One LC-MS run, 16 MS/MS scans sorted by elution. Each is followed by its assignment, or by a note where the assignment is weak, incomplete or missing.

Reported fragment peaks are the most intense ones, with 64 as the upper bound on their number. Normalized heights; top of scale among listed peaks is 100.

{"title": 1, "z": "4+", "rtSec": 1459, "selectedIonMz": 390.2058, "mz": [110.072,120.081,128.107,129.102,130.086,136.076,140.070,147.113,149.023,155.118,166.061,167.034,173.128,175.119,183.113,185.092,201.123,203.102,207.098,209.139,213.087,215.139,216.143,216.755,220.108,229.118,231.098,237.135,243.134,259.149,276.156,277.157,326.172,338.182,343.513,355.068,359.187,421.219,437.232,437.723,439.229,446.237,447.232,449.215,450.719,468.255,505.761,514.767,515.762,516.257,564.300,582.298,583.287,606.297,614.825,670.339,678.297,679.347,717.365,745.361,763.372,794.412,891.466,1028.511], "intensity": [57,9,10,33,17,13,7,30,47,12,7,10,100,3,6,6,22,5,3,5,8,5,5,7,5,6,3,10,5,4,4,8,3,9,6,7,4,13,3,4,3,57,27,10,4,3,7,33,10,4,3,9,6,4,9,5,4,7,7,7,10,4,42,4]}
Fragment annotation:
110.072	imm(H)
129.102	y1-H2O
130.086	y1-NH3
136.076	imm(Y)
147.113	y1
173.128	a2
183.113	b2-H2O
201.123	b2
203.102	internal ET-CO
209.139	internal VH-CO
213.087	internal ET-H2O
229.118	internal VE
231.098	internal ET
237.135	internal VH
338.182	internal TVH
343.513	y8+++
437.232	y7-H2O++
437.723	y7-NH3++
446.237	y7++
468.255	internal PVRD
505.761	y8-H2O++
514.767	y8++
564.300	y9++
582.298	internal PVRDN
614.825	y10++
670.339	y11-H2O++
679.347	y11++
745.361	internal PVRDNY
794.412	y6
891.466	y7
Sequences that fit: {"TVETVHPVRDNYK": 0.99}

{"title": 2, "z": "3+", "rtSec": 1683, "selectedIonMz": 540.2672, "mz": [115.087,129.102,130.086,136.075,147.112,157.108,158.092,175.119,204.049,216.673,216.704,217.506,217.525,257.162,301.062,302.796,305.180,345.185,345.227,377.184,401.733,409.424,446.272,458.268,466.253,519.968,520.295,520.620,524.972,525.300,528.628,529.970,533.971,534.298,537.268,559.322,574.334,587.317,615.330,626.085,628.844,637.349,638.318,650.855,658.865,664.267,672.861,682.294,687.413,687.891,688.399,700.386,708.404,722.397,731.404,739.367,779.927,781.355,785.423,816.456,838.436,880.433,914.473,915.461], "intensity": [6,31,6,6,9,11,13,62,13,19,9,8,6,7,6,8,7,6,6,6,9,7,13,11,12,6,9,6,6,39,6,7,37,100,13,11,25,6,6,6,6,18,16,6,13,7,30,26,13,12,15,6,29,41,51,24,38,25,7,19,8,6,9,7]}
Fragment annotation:
129.102	y1-H2O
130.086	y1-NH3
147.112	y1
305.180	y3
537.268	y5
638.318	y6
664.267	b7-H2O
682.294	b7
739.367	y7
781.355	b8
838.436	y8
880.433	b9
Sequences that fit: {"SNNHASAVVTTTMASK": 0.90}

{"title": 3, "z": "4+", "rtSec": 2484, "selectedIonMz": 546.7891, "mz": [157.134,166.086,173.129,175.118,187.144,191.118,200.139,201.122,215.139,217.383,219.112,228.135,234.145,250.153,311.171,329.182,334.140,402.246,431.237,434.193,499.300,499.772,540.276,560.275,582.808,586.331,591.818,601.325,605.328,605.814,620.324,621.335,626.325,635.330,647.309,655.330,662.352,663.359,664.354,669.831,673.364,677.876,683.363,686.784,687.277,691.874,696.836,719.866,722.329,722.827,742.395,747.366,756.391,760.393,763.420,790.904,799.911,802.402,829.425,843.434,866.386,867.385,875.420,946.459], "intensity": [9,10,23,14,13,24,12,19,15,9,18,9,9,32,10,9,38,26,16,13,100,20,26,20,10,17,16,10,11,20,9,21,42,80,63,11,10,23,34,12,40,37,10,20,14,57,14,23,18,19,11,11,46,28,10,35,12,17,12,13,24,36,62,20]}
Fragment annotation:
173.129	internal SL-CO
175.118	y1
191.118	b3-H2O++
201.122	internal SL
228.135	internal GLG
250.153	y5++
329.182	internal IGTG
402.246	y4
499.300	y5
499.772	b9++
540.276	b5-NH3
582.808	b11-H2O++
586.331	y6
591.818	b11++
626.325	b12-H2O++
635.330	b12++
673.364	y7
683.363	b13-NH3++
691.874	b13++
756.391	b14++
790.904	b15-H2O++
799.911	b15++
802.402	y8
843.434	b16++
Sequences that fit: {"REIGTGRVEPSSLESSPGLGR": 0.90}
Looks chimeric with: FADLSEAANR, charge 2, m/z 547.27; its peaks: b2 219.112, b3 334.140, y4 431.237, y6 647.309, y7 760.393, y8 875.420, y9 946.459

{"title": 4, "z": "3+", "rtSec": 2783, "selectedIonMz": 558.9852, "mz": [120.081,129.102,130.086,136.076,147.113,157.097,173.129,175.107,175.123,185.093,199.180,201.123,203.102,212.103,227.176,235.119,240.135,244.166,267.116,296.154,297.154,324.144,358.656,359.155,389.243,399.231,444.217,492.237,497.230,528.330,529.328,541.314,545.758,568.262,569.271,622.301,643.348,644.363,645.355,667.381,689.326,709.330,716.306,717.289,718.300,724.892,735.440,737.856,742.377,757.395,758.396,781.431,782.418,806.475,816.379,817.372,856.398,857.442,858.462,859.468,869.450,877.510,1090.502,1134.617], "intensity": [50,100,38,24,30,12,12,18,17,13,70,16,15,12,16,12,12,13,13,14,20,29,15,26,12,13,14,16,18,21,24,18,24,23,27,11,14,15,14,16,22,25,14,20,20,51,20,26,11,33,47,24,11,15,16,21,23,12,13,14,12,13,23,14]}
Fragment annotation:
120.081	imm(F)
129.102	y1-H2O
130.086	y1-NH3
147.113	y1
199.180	a2
227.176	b2
389.243	y3
667.381	y12++
724.892	y13++
735.440	y6
781.431	y14++
806.475	y7
877.510	y8
1134.617	y10
Sequences that fit: {"LLDAKEQAAAFKLEK": 0.99}

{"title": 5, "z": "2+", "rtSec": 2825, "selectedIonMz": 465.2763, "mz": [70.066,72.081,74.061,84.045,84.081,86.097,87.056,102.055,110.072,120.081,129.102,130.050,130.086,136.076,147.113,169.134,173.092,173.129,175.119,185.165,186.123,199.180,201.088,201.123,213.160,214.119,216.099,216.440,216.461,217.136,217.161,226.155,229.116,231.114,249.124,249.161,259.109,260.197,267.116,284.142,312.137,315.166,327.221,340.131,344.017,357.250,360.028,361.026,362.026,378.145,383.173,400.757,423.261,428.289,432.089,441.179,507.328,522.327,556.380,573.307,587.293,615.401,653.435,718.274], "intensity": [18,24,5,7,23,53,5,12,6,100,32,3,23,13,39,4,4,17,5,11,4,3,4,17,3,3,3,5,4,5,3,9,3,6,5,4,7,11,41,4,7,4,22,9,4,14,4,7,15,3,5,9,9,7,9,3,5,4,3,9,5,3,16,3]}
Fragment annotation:
70.066	imm(P)
84.081	imm(K-NH3)
86.097	imm(L/I)
102.055	a1
120.081	imm(F)
129.102	y1-H2O
130.050	b1
130.086	y1-NH3
147.113	y1
226.155	internal PK
249.124	a2
259.109	b2-H2O
260.197	y2
327.221	y6++
357.250	y3
400.757	y7++
428.289	y4
507.328	internal PKAPL
556.380	y5
573.307	b5
653.435	y6
Sequences that fit: {"[Acetyl]-SFPKAPLK": 0.99}

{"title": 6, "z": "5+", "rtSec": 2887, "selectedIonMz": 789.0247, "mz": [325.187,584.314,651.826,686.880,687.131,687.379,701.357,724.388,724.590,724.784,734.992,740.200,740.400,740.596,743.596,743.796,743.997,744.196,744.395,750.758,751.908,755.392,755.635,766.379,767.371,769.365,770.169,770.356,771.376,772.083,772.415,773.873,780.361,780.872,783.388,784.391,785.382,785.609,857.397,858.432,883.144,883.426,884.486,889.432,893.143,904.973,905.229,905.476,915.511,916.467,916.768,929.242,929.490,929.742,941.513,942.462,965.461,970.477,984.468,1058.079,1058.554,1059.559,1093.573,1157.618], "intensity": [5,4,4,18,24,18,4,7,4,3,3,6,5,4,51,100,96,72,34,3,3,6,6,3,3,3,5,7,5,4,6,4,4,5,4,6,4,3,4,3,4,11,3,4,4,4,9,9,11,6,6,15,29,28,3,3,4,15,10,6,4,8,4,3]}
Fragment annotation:
325.187	b3
584.314	y5
743.596	y36^5
743.796	y36^5 13C
743.997	y36^5 13C2
744.196	y36^5 13C3
772.083	y21+++
772.415	y21+++ 13C
785.609	parent-NH3^5
883.144	y24+++
904.973	b19-H2O++
905.476	b19-NH3++
915.511	y25+++
1058.079	y19++
1093.573	y20++
1157.618	y21++
Sequences that fit: {"NLPPSGTVSSSGIPPHVKAPVSQPRVDAKPEVQSQPPR": 0.60}

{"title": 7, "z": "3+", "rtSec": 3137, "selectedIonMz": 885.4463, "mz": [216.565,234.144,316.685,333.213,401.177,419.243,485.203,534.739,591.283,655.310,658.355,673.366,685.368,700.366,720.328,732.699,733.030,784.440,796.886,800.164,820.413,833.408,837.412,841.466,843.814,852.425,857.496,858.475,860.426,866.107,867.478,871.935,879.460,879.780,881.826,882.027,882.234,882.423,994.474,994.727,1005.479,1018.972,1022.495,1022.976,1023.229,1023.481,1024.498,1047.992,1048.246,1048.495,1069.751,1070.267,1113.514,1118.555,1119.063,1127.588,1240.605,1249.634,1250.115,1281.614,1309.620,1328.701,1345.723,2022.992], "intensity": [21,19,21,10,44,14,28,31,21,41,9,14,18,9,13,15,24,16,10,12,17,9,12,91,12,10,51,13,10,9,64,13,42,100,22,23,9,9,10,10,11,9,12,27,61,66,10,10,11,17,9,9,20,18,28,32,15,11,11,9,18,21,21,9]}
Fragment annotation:
316.685	y5++
401.177	b3
419.243	y3
485.203	b8++
534.739	b9++
591.283	b10++
655.310	b11++
673.366	y12++
860.426	b15++
879.460	parent-H2O+++
879.780	parent-NH3+++
1005.479	y9-NH3
1022.495	y9
1118.555	b20++
1119.063	y20-NH3++
1127.588	y20++
1240.605	b22++
1249.634	y22++
1281.614	a11
1309.620	b11
1328.701	y12-NH3
1345.723	y12
2022.992	b18
Sequences that fit: {"REDQSSHEVLQPLLSSSEGRPFR": 0.99}

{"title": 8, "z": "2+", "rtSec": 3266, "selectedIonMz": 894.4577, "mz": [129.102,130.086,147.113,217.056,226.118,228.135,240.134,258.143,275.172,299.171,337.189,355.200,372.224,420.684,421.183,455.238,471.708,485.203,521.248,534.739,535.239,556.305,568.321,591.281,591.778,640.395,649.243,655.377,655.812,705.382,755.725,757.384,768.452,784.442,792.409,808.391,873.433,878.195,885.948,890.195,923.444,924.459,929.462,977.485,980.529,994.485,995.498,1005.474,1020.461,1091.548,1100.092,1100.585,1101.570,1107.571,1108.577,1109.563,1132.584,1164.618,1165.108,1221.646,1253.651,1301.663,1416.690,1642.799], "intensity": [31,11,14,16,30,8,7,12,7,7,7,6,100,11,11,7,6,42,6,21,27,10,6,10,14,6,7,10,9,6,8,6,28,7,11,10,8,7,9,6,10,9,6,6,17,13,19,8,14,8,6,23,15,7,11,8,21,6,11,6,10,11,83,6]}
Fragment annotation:
129.102	y1-H2O
130.086	y1-NH3
147.113	y1
258.143	y2-NH3
275.172	y2
355.200	y3-NH3
372.224	y3
640.395	b5
649.243	internal PDSYAD
757.384	b13++
768.452	b6
808.391	y7
885.948	parent-NH3++
980.529	b8
1020.461	y9
1301.663	b11
1416.690	b12
Sequences that fit: {"LARWLQPDSYADPQK": 0.99}
Looks chimeric with: KENALVQMADGSQAQLAMSHLNGHK, charge 3, m/z 893.45; its peaks: y4 455.238, b5 556.305, y5 568.321, b6 655.377, y6 705.382, y7 792.409, y9 994.485, y10 1107.571

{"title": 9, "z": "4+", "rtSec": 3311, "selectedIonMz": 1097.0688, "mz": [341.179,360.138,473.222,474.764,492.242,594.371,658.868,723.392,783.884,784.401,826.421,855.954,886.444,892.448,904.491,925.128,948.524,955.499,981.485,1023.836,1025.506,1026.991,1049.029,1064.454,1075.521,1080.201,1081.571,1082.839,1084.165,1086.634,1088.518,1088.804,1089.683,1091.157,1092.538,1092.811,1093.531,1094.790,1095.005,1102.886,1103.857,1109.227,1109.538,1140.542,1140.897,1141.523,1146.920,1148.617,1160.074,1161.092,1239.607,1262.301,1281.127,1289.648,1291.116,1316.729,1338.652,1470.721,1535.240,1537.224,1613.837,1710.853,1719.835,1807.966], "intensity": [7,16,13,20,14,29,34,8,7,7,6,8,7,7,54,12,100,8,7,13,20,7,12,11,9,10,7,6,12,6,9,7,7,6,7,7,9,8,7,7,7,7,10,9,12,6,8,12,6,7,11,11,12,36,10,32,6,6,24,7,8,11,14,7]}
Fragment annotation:
341.179	b6-NH3++
360.138	b3
473.222	b4
474.764	y8++
492.242	internal PPPAE
594.371	y5
658.868	y12++
723.392	y13++
826.421	b7
855.954	y16++
892.448	b23+++
904.491	y17++
948.524	y8
1023.836	b27+++
1092.811	parent-NH3++++
1160.074	b19++
1262.301	y34+++
1281.127	b22-NH3++
1289.648	b22++
1316.729	y12
1470.721	b26++
1535.240	b27++
1613.837	y15
1710.853	b31-NH3++
1807.966	y17
Sequences that fit: {"TEELKPQVEEKHLEELEEKSATPPPAEPASLPQEPPKPR": 0.90}

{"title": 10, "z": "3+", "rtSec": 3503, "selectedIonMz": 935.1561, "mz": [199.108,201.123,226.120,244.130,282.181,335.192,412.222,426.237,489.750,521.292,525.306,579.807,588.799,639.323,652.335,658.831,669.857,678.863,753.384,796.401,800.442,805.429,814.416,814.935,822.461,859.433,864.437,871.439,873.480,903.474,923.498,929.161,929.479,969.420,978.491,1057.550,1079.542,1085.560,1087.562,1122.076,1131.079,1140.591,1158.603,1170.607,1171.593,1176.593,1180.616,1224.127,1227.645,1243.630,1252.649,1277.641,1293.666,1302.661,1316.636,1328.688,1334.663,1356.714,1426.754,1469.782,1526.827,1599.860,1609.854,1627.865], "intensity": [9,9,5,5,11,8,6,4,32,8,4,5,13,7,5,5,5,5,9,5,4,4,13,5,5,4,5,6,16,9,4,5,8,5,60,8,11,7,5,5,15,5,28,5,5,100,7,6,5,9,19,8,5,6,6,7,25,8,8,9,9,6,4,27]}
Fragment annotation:
199.108	internal TP
201.123	b2
226.120	internal PQ
244.130	internal SVG
282.181	b3-H2O
335.192	y3
426.237	b5-H2O
489.750	y9++
521.292	y5
525.306	b6-H2O
579.807	b12++
588.799	y11++
639.323	y12++
652.335	y6
658.831	y13-H2O++
669.857	b14-H2O++
678.863	b14++
753.384	y7
805.429	b17-H2O++
814.416	y16-H2O++
873.480	b9
929.161	parent-H2O+++
929.479	parent-NH3+++
978.491	y9
1079.542	y10
1087.562	y21++
1122.076	y22-H2O++
1131.079	y22++
1140.591	b12-H2O
1158.603	b12
1171.593	y23-H2O++
1176.593	y11
1180.616	y23++
1224.127	y24++
1243.630	y25-H2O++
1252.649	y25++
1277.641	y12
1293.666	y26-NH3++
1316.636	y13-H2O
1334.663	y13
1356.714	b14
1469.782	b15
1526.827	b16
1609.854	b17-H2O
1627.865	b17
Sequences that fit: {"LSVGSVSSRPSTPTLGTPTPQTMSVSTK": 0.99}

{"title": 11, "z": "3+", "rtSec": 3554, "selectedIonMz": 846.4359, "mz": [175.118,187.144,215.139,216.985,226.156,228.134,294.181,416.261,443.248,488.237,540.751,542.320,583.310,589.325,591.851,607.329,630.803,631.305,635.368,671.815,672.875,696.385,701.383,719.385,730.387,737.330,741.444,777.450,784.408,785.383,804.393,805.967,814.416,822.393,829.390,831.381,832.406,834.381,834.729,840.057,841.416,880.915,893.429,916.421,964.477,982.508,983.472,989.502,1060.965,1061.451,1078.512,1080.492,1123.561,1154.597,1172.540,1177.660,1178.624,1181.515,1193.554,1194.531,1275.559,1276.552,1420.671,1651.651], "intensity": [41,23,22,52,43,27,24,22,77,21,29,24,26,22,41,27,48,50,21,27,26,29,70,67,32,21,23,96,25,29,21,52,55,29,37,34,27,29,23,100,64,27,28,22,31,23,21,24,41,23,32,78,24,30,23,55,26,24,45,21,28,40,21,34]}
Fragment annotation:
294.181	y2
607.329	b10-H2O++
672.875	b11++
730.387	b12++
777.450	b6
804.393	y7-H2O
814.416	b14-NH3++
822.393	y7
832.406	y15++
880.915	y16++
893.429	y8
964.477	y9
1078.512	y10
1193.554	y11
1420.671	y13
Sequences that fit: {"LALRWHPDKNLDNAAEAAEQFK": 0.90}

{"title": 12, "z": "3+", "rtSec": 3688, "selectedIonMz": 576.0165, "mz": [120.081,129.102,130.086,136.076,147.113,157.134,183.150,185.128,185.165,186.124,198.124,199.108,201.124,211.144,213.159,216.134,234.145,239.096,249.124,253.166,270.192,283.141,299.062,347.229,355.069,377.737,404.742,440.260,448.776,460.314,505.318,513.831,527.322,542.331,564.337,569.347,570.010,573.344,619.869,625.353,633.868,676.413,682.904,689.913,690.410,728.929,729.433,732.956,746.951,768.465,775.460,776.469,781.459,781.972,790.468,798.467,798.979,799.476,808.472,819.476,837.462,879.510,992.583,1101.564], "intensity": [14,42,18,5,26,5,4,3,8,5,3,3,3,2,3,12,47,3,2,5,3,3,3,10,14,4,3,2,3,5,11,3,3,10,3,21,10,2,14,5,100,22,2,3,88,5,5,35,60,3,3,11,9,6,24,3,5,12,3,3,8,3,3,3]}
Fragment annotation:
129.102	y1-H2O
130.086	y1-NH3
147.113	y1
157.134	internal LA-CO
185.128	internal LA
201.124	internal SL
216.134	y2-H2O
234.145	y2
253.166	b2-NH3
270.192	b2
347.229	y3
377.737	b7++
404.742	b8-NH3++
440.260	b9-NH3++
448.776	b9++
460.314	y4
505.318	b10++
569.347	b11++
570.010	parent-H2O+++
625.353	b12-NH3++
633.868	b12++
690.410	b13++
728.929	y14++
729.433	y14++ 13C
746.951	b14++
781.459	b15-H2O++
790.468	b15++
798.467	y15-NH3++
808.472	b8-NH3
879.510	b9-NH3
Sequences that fit: {"IRGSLARAALQELLSK": 0.99}

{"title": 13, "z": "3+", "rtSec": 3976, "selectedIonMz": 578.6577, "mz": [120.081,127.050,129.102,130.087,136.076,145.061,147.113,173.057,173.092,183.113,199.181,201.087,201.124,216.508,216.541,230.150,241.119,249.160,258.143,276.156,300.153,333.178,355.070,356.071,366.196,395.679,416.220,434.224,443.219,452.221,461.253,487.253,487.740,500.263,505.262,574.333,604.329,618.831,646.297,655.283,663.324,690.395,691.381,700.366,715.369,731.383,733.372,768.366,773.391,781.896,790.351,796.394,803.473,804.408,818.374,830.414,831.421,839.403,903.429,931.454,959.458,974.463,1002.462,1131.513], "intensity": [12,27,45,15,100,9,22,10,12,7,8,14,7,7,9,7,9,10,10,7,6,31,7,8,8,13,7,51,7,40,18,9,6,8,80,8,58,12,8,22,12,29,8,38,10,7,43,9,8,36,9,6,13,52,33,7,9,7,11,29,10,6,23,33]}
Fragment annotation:
120.081	imm(F)
129.102	y1-H2O
130.087	y1-NH3
147.113	y1
258.143	y2-NH3
461.253	b4
574.333	b5
690.395	y5
803.473	y6
Sequences that fit: {"KGQFIEDLITKWQK": 0.90}
Looks chimeric with: GDYYRYLAEVATGEK, charge 3, m/z 578.95; its peaks: b2 173.057, y2 276.156, y3 333.178, y4 434.224, y5 505.262, y6 604.329, b5 655.283, y7 733.372, y8 804.408, b8 1002.462, b9 1131.513

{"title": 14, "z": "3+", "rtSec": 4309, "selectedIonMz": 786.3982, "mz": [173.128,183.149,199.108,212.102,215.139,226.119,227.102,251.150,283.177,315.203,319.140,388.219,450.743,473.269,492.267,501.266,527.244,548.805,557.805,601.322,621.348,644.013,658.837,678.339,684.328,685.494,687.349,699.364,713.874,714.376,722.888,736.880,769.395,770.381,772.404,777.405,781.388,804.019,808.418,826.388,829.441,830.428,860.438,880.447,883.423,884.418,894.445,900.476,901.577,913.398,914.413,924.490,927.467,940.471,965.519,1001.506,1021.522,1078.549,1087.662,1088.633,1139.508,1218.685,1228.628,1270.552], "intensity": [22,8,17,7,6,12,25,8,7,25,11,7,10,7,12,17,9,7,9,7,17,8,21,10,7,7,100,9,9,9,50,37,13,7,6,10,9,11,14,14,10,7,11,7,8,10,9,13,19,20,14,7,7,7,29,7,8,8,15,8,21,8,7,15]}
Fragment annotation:
226.119	internal PGA
685.494	y6
714.376	y12-NH3++
722.888	y12++
826.388	b8
901.577	y8
913.398	b9
927.467	y17-NH3++
1087.662	y9
1139.508	b11
1218.685	y10
1270.552	b12
Sequences that fit: {"DNTRPGANSPEMWSEAIKILK": 0.90}

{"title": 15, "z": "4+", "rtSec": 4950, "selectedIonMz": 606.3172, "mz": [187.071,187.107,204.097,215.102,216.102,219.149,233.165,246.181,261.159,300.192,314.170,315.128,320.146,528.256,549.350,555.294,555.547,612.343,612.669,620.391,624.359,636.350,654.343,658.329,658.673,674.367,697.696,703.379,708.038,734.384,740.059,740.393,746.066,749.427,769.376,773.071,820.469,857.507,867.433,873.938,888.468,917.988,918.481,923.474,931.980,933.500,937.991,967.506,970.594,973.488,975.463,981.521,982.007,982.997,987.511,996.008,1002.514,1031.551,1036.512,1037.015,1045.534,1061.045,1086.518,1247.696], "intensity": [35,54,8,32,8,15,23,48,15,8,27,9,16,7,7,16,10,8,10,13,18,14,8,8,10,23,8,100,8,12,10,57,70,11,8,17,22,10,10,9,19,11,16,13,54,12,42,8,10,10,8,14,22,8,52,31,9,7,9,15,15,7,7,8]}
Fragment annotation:
187.071	b2
246.181	y2
315.128	b3
612.669	y15+++
624.359	y10++
636.350	y16+++
674.367	y17+++
703.379	y18+++
746.066	y19+++
857.507	y7
967.506	b17++
970.594	y8
1247.696	y10
Sequences that fit: {"DAQSNAARDFVNYLVRINEVK": 0.99}

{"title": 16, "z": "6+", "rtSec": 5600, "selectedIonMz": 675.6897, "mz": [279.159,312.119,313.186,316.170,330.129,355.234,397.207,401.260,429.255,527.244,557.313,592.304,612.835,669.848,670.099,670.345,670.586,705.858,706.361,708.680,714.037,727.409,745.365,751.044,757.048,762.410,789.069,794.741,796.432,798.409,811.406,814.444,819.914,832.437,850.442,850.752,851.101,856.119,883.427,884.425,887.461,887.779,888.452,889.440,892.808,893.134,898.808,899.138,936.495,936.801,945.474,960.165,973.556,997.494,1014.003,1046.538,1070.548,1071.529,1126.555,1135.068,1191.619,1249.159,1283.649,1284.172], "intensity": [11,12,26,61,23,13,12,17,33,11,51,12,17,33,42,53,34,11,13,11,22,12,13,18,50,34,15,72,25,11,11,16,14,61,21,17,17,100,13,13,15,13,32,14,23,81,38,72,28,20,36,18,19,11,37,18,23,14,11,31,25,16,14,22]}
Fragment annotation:
312.119	internal EEA-H2O
313.186	internal AIQ
316.170	b3
330.129	internal EEA
355.234	internal LIQ
401.260	a4
429.255	b4
557.313	b5
612.835	y10++
705.858	y12++
706.361	y12++ 13C
714.037	y18+++
727.409	b7
757.048	y19+++
762.410	y13++
794.741	y20+++
796.432	b8-H2O
811.406	y14-NH3++
814.444	b8
819.914	y14++
832.437	y21+++
856.119	y22+++
888.452	y15++
898.808	y23+++
899.138	y23+++ 13C
936.495	y24+++
945.474	y16++
960.165	y25+++
973.556	y8
1014.003	y17++
1070.548	y18++
1126.555	y19-NH3++
1135.068	y19++
1191.619	y20++
Sequences that fit: {"MALIQLGSVEEAIQALIELHNHDLGENHHLRVSFSK": 0.99}

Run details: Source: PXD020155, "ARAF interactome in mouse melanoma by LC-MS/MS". The biological material was derived from Mus musculus. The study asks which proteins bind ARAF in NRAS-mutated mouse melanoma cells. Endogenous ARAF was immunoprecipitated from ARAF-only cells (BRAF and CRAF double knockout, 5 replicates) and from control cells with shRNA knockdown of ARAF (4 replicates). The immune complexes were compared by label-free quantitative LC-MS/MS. Sample conditions: strain: NRAS-mutated mouse melanoma cells; material: cultured melanoma cells; medium: HAM F-12 with 10% fetal bovine serum; extract: anti-ARAF immunoprecipitation, on-bead tryptic digest. The proteins underwent trypsin digestion. These are HCD spectra acquired on Q Exactive HF-X.